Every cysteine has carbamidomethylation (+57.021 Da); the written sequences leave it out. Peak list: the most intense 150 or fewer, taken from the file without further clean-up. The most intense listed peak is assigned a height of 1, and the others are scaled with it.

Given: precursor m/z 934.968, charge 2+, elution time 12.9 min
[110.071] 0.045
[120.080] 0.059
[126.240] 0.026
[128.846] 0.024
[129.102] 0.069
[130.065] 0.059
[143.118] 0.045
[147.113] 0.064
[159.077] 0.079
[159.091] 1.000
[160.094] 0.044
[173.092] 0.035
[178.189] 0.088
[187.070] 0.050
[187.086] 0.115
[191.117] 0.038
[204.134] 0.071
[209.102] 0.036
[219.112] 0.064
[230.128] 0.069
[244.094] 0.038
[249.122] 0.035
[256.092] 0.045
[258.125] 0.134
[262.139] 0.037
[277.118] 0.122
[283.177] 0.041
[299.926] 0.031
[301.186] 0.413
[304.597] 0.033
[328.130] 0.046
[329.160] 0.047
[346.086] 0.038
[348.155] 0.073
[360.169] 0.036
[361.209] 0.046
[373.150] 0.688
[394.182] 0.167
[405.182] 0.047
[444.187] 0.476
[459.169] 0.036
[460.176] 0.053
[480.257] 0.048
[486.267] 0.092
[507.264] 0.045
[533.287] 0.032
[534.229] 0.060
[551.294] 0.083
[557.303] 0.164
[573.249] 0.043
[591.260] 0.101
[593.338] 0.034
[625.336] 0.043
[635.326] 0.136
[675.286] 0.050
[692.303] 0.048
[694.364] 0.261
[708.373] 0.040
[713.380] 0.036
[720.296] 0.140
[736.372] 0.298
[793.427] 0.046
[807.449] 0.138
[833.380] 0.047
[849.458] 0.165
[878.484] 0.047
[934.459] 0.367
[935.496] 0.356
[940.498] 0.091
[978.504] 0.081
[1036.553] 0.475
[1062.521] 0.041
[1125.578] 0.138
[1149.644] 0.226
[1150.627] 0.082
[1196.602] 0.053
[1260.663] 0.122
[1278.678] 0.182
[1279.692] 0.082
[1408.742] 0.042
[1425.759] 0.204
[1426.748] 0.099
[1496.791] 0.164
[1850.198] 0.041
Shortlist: {"DAWAFEITGAIHAGQPGK": "very high"}
PTMs: none | Theoretical neutral mass: 1867.9217 Da | Share of listed intensity explained: 66% | Cleavages seen: 14 of 17 | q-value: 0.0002 | Precursor neutral mass: 1867.921 Da | Order taken from the database: D1-A2, T8-G9, G14-Q15
Annotated peaks: [(147.113, "y1"), (204.134, "y2"), (301.186, "y3"), (486.267, "y5"), (557.303, "y6"), (694.364, "y7"), (807.449, "y8"), (878.484, "y9"), (1036.553, "y11"), (1149.644, "y12"), (1278.678, "y13"), (1425.759, "y14"), (713.380, "y14++"), (1496.791, "y15"), (187.070, "b2"), (373.150, "b3"), (444.187, "b4"), (591.260, "b5"), (720.296, "b6"), (833.380, "b7"), (129.102, "y1-H2O"), (283.177, "y3-H2O"), (1260.663, "y13-H2O"), (573.249, "b5-H2O"), (159.077, "a2"), (692.303, "a6"), (191.117, "int(AF-CO)"), (209.102, "int(HA)"), (219.112, "int(AF)"), (230.128, "int(AW-CO)"), (249.122, "int(FE-CO)"), (258.125, "int(AW)"), (277.118, "int(FE)"), (329.160, "int(AWA)"), (348.155, "int(AFE)"), (394.182, "int(HAGQ)"), (110.071, "immonium H"), (120.080, "immonium F"), (159.091, "immonium W"), (160.094, "immonium W isotope"), (1279.692, "y13 isotope")]

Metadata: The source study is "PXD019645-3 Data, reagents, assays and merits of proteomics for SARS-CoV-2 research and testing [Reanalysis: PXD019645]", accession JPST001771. Sample conditions: material: cells. Cleaved with trypsin. Recorded on Orbitrap Fusion Lumos.